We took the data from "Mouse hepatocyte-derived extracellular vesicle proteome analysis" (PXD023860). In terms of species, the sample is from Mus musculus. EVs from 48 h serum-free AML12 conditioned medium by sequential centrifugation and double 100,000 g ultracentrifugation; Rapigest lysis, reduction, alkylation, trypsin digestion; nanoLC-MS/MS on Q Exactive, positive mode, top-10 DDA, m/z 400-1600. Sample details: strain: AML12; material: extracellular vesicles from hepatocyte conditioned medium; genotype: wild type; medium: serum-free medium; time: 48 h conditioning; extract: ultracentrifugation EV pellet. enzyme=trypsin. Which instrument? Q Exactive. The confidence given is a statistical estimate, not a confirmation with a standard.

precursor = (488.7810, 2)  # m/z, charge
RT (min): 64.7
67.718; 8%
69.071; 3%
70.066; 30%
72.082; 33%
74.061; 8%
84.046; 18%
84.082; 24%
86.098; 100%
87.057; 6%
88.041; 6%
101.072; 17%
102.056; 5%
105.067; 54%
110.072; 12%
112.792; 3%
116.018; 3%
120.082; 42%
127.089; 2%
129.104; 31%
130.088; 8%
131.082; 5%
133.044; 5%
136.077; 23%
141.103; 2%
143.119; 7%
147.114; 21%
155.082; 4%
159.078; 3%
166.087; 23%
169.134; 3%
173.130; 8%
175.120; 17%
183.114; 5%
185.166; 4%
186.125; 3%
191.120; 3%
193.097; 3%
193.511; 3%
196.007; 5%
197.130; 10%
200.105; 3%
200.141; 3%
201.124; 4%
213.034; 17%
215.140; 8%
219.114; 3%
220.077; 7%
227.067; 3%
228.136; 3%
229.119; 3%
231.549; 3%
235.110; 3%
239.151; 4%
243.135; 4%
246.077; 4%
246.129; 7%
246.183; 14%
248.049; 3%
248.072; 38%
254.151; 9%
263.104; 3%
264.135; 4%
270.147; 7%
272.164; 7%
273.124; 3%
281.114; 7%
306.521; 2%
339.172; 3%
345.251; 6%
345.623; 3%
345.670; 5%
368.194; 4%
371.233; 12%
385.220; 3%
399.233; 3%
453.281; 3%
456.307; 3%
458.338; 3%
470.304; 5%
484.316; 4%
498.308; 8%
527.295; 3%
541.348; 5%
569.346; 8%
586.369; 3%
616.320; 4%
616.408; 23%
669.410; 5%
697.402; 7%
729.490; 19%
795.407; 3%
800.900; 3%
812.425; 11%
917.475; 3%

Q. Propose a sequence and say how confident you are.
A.
1. SC(cam)IGTLVVK - 0.99

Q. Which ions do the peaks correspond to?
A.
mz,ion
86.098,imm L/I
248.072,b2
72.082,imm V
129.104,y1-H2O
84.082,imm K-NH3
616.408,y6
147.114,y1
729.490,y7
246.183,y2
371.233,internal GTLV
254.151,internal IGT-H2O
130.088,y1-NH3
74.061,imm T
220.077,a2
272.164,internal IGT
345.251,y3
133.044,imm C(cam)
458.338,y4

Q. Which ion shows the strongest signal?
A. m/z 86.098 is imm L/I: the immonium ion of leucine or isoleucine.

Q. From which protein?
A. Complement C3 (C3, P01027), residues 558 to 566.

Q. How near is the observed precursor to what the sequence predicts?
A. The calculated m/z equals 488.7784; accordingly, the error equals +5.3 ppm.